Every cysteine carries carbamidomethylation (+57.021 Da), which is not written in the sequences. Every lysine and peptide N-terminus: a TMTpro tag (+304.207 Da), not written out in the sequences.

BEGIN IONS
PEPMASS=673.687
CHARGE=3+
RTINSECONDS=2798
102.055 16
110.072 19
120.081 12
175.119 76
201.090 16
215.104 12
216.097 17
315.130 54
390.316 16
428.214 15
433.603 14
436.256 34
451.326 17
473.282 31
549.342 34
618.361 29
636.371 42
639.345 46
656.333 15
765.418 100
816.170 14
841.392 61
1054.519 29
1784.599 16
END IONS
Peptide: MISEVTGGVSDTISYR 0.99
Modified residues: only the fixed ones | Share of listed intensity explained: 66% | Protein: Allograft inflammatory factor 1-like (Aif1l, Q9EQX4) | Observed mass: 2018.039 Da | Order not fixed by the main ion series: V5-T6, G7-V9, S10-D11, T12-Y15
Identified fragments: {"immonium E": 102.06, "y1": 175.12, "int(TGG)": 216.10, "b1": 436.26, "b2": 549.34, "b3-H2O": 618.36, "b3": 636.37, "y5": 639.35, "b4": 765.42, "y7": 841.39, "y10": 1054.52}

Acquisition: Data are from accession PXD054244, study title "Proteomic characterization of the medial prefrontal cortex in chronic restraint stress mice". Biological source: Mus musculus. Recorded for this sample: material: medial prefrontal cortex. The peptides come from proteins digested with trypsin. MS instrument: Orbitrap Fusion Lumos.